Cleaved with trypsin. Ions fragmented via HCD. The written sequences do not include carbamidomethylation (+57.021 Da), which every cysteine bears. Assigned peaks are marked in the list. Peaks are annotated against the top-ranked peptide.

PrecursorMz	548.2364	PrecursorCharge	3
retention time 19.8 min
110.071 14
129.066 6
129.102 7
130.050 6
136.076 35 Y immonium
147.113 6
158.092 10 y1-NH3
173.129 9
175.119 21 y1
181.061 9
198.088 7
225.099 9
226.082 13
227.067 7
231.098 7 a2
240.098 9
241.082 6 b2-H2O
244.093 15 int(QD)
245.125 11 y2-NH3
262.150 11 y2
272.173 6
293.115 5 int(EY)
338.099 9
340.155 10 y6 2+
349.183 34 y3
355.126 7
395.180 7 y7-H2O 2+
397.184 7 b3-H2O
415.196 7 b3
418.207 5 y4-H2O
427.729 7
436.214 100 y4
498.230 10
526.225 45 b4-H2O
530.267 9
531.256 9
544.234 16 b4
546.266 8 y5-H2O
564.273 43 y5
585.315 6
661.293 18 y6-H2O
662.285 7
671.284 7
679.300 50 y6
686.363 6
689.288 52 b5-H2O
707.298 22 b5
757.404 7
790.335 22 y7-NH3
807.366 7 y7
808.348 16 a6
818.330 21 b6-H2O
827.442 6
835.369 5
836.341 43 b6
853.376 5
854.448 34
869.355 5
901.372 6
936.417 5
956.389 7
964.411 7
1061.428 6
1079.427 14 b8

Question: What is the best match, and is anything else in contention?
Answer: EEREYEQDQSSSR [near certain]

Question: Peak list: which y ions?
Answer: y1, y2, y3, y4, y5, y6 and y7.

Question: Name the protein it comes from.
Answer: Zinc finger CCCH domain-containing protein 13 (ZC3H13, Q5T200), residues 432 to 444.

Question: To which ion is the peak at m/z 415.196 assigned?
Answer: The ion b3 gives the peak at m/z 415.196; it corresponds to the first 3 residues (EER), charge 1+.

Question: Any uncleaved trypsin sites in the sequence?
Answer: Cleavage did not occur after R3; the total is 1.